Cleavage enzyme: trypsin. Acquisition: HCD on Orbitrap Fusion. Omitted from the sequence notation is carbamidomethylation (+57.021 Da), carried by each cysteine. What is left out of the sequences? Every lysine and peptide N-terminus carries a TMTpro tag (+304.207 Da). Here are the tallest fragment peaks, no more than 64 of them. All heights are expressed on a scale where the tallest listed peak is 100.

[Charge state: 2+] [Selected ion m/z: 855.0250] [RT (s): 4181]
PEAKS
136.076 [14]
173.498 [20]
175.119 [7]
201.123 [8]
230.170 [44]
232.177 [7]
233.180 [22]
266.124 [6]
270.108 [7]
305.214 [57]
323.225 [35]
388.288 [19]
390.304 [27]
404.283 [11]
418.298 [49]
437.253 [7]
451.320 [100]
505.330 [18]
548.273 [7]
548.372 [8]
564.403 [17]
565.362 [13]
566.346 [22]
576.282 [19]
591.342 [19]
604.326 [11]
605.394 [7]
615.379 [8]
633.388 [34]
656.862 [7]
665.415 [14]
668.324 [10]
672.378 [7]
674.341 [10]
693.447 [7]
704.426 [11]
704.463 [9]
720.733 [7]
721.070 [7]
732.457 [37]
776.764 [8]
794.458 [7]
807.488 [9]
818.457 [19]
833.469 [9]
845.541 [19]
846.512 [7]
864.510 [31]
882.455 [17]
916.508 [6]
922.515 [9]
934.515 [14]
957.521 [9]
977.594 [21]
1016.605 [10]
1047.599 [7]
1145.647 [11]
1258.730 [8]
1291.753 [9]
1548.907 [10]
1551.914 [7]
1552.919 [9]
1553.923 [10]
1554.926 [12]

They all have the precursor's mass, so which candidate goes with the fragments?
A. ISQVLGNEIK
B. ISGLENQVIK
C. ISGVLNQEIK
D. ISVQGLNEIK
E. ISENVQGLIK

ISQVLGNEIK, candidate A. Ion types: b and y; matched: 15 for A, 7 for B, 9 for C, 12 for D and 7 for E.

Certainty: 0.99
Peak annotations:
- 451.320: y1
- 564.403: y2
- 693.447: y3
- 807.488: y4
- 864.510: y5
- 977.594: y6
- 1291.753: y9
- 418.298: b1
- 505.330: b2
- 633.388: b3
- 732.457: b4
- 845.541: b5
- 1016.605: b7
- 1145.647: b8
- 1258.730: b9
- 615.379: b3-H2O
- 390.304: a1
- 605.394: a3
- 704.463: a4
- 846.512: precursor-NH3++
- 305.214: whole tag